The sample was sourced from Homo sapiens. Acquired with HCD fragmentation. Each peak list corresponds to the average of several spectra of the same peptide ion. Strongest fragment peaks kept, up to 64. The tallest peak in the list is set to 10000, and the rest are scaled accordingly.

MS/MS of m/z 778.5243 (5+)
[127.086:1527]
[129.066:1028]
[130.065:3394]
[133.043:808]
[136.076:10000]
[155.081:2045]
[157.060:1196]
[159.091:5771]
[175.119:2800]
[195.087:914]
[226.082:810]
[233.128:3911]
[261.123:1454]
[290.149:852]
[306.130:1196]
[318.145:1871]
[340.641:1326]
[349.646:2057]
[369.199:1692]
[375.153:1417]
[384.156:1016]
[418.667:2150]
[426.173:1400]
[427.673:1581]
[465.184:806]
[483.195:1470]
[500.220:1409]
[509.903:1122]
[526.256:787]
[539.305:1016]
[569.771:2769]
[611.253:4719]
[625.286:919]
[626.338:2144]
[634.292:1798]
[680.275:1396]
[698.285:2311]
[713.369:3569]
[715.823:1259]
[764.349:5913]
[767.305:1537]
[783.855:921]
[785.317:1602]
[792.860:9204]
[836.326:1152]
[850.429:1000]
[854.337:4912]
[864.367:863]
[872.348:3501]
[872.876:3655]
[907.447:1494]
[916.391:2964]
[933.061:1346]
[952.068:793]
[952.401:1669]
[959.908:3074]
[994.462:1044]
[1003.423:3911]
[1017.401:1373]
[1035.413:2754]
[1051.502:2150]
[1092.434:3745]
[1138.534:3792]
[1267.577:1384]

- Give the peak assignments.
  y1 = 175.119, y3 = 369.199, y5 = 539.305, y6 = 626.338, y7 = 713.369, y8 = 850.429, y9 = 907.447, y11 = 1051.502, y11^2 = 526.256, y12 = 1138.534, y12^2 = 569.771, y13 = 1267.577, y13^2 = 634.292, y14^2 = 715.823, y15^2 = 764.349, y15^3 = 509.903, y16^2 = 792.860, y17^2 = 872.876, y18^2 = 916.391, y19^2 = 959.908, y20^2 = 1003.423, y28^3 = 933.061, y29^3 = 952.068, b2 = 195.087, b5 = 426.173, b6 = 483.195, b7 = 611.253, b7^2 = 306.130, b8 = 698.285, b8^2 = 349.646, b9 = 785.317, b10 = 872.348, b11 = 1035.413, b12 = 1092.434, y13-H2O^2 = 625.286, y16-H2O^2 = 783.855, y17-NH3^2 = 864.367, b6-H2O = 465.184, b8-H2O = 680.275, b8-H2O^2 = 340.641, b9-H2O = 767.305, b9-H2O^2 = 384.156, b10-H2O = 854.337, b10-H2O^2 = 427.673, b11-H2O = 1017.401, internal GP-CO = 127.086, internal GP = 155.081, internal PY-CO = 233.128, internal PY = 261.123, internal YGP = 318.145, imm(C(cam)) = 133.043, imm(Y) = 136.076, imm(W) = 159.091, y29^3 M+1 = 952.401

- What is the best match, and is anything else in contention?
  HGSGSGQSSSYGPYGSGSGWSSSC(+57.02)GPYESGSGHSSGLGHR
Confidence in the match: very strong, 99%

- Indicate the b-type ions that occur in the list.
  b2, b5, b6, b7, b8, b9, b10, b11 and b12.

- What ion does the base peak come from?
  m/z 136.076 is assigned as imm(Y), that is, the immonium ion of tyrosine.

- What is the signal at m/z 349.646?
  Peak m/z 349.646 -> b8^2: the first 8 residues (HGSGSGQS), charge 2+.

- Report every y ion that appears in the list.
  y1, y3, y5, y6, y7, y8, y9, y11, y12, y13, y14, y15, y16, y17, y18, y19, y20, y28 and y29.